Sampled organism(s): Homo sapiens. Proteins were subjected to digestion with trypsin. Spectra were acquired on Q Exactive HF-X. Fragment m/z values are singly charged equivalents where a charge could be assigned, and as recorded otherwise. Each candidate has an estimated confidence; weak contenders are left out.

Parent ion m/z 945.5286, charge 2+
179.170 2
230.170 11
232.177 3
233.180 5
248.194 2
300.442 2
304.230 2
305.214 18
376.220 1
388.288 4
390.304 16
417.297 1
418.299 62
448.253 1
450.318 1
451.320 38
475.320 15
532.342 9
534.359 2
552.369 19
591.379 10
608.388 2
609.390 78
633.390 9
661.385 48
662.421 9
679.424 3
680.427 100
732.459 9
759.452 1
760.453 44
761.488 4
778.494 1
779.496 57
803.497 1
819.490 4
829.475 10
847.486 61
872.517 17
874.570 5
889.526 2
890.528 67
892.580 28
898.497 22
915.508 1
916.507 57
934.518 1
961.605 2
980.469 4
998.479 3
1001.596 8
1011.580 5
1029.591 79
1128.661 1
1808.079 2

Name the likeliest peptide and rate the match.
  (+304.21)-LGGEVSC(+47.98)LVAGTK(+304.21) - 90%

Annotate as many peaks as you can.
305.214 -> cleaved tag | 390.304 -> a1 | 418.299 -> b1 | 451.320 -> y1 | 475.320 -> b2 | 532.342 -> b3 | 534.359 -> y2-H2O | 552.369 -> y2 | 591.379 -> y3-H2O | 609.390 -> y3 | 633.390 -> a4 | 661.385 -> b4 | 662.421 -> y4-H2O | 680.427 -> y4 | 732.459 -> a5 | 760.453 -> b5 | 761.488 -> y5-H2O | 779.496 -> y5 | 819.490 -> a6 | 829.475 -> b6-H2O | 847.486 -> b6 | 874.570 -> y6-H2O | 892.580 -> y6 | 980.469 -> b7-H2O | 998.479 -> b7

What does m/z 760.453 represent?
Ion b5 is the peak at m/z 760.453: the first 5 residues (LGGEV), charge 1+.